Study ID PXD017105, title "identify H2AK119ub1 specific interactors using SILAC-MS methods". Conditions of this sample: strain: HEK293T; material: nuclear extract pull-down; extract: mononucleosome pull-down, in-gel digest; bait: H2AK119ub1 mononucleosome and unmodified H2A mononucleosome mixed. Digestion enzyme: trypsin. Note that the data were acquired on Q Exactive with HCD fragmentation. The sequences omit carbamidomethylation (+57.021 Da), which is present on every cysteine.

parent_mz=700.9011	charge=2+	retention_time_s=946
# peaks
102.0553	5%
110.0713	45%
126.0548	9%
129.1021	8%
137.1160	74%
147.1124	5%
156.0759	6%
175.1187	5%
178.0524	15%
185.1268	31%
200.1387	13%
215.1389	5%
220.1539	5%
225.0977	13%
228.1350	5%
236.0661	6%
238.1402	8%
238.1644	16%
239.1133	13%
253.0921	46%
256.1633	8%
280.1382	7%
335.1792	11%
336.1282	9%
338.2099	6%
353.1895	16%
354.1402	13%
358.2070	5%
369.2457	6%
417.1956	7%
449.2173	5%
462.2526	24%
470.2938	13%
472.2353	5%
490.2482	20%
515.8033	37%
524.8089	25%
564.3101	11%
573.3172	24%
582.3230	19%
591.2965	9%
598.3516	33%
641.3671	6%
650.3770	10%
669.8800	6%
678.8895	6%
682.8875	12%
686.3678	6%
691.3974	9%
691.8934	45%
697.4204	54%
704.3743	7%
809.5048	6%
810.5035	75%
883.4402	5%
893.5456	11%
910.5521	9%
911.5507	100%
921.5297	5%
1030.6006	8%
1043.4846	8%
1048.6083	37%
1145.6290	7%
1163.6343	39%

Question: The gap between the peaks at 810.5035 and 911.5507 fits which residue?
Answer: With a residue mass of 101.0477, threonine (T) matches the gap of 101.0472.

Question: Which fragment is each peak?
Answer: 185.1268 = y1 +R[Label:13C(6)15N(4)], 256.1633 = y2 +A, 369.2457 = y3 +I, 470.2938 = y4 +T, 598.3516 = y5 +Q, 697.4204 = y6 +V, 810.5035 = y7 +L, 911.5507 = y8 +T, 1048.6083 = y9 +H, 524.8089 = y9++, 1163.6343 = y10 +D, 582.3230 = y10++, 650.3770 = y11++ +K[Label:13C(6)15N(2)], 238.1644 = b2 +TK[Label:13C(6)15N(2)], 353.1895 = b3 +D, 490.2482 = b4 +H, 591.2965 = b5 +T, 704.3743 = b6 +L, 1145.6290 = b10, 573.3172 = b10++, 893.5456 = y8-H2O, 1030.6006 = y9-H2O, 515.8033 = y9-H2O++, 641.3671 = y11-H2O++, 220.1539 = b2-H2O, 335.1792 = b3-H2O, 472.2353 = b4-H2O, 686.3678 = b6-H2O, 564.3101 = b10-H2O++, 462.2526 = a4, 691.8934 = precursor-H2O++, 200.1387 = internal VQ-CO, 215.1389 = internal TL, 225.0977 = internal DH-CO, 228.1350 = internal VQ, 239.1133 = internal HT, 253.0921 = internal DH, 336.1282 = internal DHT-H2O, 354.1402 = internal DHT, 110.0713 = imm H

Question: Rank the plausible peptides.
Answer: {"TK[Label:13C(6)15N(2)]DHTLVQTIAR[Label:13C(6)15N(4)]": "99%"}